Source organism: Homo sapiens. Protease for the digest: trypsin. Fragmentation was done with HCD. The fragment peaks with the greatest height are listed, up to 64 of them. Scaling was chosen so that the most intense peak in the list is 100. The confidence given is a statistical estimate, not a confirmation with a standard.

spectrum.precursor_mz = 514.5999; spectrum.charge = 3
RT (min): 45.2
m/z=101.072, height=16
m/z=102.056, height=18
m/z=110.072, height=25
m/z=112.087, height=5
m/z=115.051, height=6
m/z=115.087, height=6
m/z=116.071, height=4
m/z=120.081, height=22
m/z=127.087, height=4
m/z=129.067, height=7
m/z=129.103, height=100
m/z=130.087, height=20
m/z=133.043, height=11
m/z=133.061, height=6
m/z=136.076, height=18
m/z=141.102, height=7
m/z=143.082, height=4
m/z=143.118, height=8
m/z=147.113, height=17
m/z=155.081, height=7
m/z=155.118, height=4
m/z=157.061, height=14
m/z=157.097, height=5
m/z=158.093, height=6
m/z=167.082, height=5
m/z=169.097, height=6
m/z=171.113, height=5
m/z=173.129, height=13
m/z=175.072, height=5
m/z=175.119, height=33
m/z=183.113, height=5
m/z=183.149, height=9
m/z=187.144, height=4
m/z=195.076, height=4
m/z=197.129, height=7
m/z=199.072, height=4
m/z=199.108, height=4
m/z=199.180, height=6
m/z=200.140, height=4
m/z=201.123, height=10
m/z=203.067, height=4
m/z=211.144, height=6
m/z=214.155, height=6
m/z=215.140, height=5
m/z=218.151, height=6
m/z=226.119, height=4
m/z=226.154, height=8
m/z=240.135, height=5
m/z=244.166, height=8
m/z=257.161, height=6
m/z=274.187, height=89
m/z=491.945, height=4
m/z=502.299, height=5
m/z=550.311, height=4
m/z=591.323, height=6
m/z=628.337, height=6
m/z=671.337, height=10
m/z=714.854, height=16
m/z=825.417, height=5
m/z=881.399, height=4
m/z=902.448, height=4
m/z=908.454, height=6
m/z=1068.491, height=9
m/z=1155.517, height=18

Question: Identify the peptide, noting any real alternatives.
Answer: LSC(+57.02)SLRGHELDVR - very high, 99%

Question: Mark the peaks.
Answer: 175.119 is y1 | 274.187 is y2 | 502.299 is y4 | 825.417 is y7 | 591.323 is y10++ | 671.337 is y11++ | 714.854 is y12++ | 201.123 is b2 | 158.093 is y1-NH3 | 257.161 is y2-NH3 | 183.113 is b2-H2O | 173.129 is a2 | 102.056 is E immonium | 110.072 is H immonium | 112.087 is R-NH3 immonium | 133.043 is C(cam) immonium

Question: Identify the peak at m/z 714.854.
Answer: m/z: 714.854 | Ion: y12++ | Description: the last 12 residues (SCSLRGHELDVR), charge 2+